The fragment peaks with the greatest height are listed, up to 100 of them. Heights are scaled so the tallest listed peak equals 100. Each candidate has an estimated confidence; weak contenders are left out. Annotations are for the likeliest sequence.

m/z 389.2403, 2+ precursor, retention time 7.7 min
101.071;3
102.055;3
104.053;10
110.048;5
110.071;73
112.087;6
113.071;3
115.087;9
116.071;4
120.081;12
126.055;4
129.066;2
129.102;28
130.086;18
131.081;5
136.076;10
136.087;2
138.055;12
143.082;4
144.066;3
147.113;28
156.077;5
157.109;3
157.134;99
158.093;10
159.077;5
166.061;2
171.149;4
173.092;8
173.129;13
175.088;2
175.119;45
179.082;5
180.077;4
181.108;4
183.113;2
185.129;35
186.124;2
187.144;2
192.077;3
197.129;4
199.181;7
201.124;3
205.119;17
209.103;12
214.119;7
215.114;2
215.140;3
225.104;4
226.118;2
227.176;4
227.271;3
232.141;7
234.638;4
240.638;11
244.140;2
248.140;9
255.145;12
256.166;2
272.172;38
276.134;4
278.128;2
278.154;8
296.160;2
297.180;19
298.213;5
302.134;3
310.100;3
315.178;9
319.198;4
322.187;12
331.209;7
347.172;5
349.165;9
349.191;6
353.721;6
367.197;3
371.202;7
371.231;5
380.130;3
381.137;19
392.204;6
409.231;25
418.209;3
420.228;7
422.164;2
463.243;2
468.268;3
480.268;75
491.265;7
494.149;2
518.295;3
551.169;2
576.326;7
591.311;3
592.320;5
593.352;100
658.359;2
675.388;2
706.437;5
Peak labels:
  175.119 y(1)
  272.172 y(2)
  409.231 y(3)
  480.268 y(4)
  240.638 y(4)^2
  593.352 y(5)
  297.180 y(5)^2
  706.437 y(6)
  353.721 y(6)^2
  185.129 b(2)
  298.213 b(3)
  157.109 y(1)-18
  158.093 y(1)-17
  255.145 y(2)-17
  392.204 y(3)-17
  463.243 y(4)-17
  576.326 y(5)-17
  157.134 a(2)
  181.108 internal-AH-28
  199.181 internal-LL-28
  209.103 internal-AH
  227.176 internal-LL
  322.187 internal-LAH
  110.071 imm. H
  112.087 imm. R-17
Possible peptides:
* ALLAHPR [99%]
Elemental formula: C35H60N12O8; Monoisotopic mass: 776.4657 Da; Mass error: +0.4 ppm; Bonds covered: 6 of 6; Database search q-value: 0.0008; Precursor neutral mass: 776.466 Da; Cleavage: one end was not made by the enzyme; Stretches of unproven order: none

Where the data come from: The sample was digested using trypsin. Fragmentation = HCD.